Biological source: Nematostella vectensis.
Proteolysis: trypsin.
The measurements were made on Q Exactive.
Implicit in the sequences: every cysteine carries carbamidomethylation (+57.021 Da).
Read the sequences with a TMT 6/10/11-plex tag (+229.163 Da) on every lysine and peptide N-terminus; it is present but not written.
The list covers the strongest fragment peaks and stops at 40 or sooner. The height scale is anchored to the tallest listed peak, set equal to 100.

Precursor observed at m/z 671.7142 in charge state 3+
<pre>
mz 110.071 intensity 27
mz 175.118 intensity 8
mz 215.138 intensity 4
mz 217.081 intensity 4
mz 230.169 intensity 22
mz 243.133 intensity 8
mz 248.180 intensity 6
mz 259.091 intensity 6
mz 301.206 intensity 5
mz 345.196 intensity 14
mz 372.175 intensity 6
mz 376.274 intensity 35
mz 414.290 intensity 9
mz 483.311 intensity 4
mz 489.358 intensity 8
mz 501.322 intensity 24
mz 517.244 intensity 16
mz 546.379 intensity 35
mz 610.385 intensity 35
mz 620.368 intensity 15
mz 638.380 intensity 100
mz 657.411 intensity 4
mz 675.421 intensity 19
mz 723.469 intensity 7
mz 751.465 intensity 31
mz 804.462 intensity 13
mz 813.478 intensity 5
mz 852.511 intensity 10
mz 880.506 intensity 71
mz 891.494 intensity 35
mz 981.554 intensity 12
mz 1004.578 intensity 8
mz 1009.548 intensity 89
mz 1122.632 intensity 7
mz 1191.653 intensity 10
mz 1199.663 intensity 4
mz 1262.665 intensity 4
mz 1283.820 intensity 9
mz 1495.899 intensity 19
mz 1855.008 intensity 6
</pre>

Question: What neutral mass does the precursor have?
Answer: The value is 2012.121 Da, the product of (m/z − 1.00728) and 3.

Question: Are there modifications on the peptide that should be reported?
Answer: No, nothing to report.

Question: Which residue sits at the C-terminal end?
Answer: Lysine (K).

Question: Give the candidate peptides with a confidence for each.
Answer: AISHLEEISEEGIK, probability 0.99

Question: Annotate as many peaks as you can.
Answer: b4 (638.380); b7 (1009.548); b6 (880.506); y1 (376.274); y3 (546.379); a4 (610.385); y6 (891.494); b5 (751.465); immonium H (110.071); b3 (501.322); cleaved tag (230.169); y4 (675.421); b4-H2O (620.368); y5 (804.462); a7 (981.554); b9-H2O (1191.653); a6 (852.511); b2 (414.290); y7 (1004.578); y2 (489.358); internal LE (243.133); a5 (723.469); b8 (1122.632); internal EE (259.091); internal LEE (372.175); b1 (301.206); y9 (1262.665); internal SE (217.081); y4-H2O (657.411); b3-H2O (483.311); internal LE-CO (215.138)

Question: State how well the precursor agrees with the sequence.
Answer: The computed m/z is 671.7138; the error is therefore +0.6 ppm.

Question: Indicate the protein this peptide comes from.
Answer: Probable imidazolonepropionase (amdhd1, A7RX26), residues 282 to 295.